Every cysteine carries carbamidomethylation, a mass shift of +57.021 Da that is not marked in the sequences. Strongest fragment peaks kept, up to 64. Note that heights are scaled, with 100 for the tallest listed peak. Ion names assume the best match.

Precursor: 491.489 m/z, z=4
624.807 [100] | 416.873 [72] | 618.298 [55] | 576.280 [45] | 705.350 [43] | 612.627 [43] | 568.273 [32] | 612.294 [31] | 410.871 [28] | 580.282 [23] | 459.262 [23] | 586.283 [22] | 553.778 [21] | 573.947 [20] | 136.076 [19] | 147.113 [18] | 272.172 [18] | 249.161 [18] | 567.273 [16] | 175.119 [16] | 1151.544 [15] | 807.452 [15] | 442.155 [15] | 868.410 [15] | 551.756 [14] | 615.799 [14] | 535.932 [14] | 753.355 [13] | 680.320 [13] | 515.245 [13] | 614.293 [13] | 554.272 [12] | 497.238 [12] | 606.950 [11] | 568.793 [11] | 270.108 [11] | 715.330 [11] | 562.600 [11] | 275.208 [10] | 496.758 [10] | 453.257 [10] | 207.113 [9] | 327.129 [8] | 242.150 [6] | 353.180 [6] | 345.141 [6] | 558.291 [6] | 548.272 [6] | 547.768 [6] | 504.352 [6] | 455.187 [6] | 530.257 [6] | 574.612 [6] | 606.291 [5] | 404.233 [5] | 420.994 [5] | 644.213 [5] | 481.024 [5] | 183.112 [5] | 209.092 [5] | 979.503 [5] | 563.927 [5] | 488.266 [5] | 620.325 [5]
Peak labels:
  147.113 y1 +K
  275.208 y2 +K
  504.352 y4 +TK
  807.452 y7 +SDT
  404.233 y7(2+)
  979.503 y9 +GD
  547.768 y10(2+) +D
  1151.544 y11 +G
  576.280 y11(2+)
  624.807 y12(2+) +P
  416.873 y12(3+)
  753.355 y15(2+) +GAE
  612.294 y18(3+) +LES
  242.150 b3 +AGL
  515.245 b6 +ESG
  586.283 b7 +A
  715.330 b8 +E
  567.273 y11-18(2+)
  615.799 y12-18(2+)
  680.320 y13-18(2+)
  353.180 b4-18
  497.238 b6-18
  568.273 b7-18
  558.291 a7
  270.108 internal-PGD
  327.129 internal-PGDG
  345.141 internal-ESGA
  442.155 internal-PGDGD
  548.272 y10(2+) iso1
  612.627 y18(3+) iso1
Best match: AGLESGAEPGDGDSDTTKKK
Est. probability: 99%
Modified residues: none | Bonds covered: 13 of 19 | Source protein: H/ACA ribonucleoprotein complex subunit DKC1 (DKC1, O60832) | Neutral mass: 1961.927 Da

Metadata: In terms of species, the sample is from Homo sapiens. Recorded for this sample: strain: HEK293T; material: cells. For digestion, trypsin was used. Which fragmentation method? HCD.